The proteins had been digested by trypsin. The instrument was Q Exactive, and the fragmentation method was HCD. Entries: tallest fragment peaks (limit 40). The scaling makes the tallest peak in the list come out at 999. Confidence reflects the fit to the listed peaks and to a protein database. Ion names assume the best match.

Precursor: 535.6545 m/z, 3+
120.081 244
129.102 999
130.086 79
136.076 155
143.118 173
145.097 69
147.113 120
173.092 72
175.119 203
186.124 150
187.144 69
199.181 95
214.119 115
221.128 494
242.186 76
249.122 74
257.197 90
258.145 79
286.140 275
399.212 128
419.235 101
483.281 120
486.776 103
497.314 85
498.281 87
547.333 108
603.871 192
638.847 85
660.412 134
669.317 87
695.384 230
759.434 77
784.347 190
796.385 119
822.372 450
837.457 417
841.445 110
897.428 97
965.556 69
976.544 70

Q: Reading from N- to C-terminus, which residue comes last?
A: R = arginine.

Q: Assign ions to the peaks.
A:
175.119 → y1
258.145 → a3
286.140 → b3
399.212 → y3
419.235 → y7^2+
483.281 → y8^2+
497.314 → y13^3+
498.281 → y4
547.333 → y9^2+
603.871 → b11^2+
660.412 → y11^2+
837.457 → y7
965.556 → y8

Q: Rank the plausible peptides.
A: {"DGLIIKKPEIVHSR": "99%"}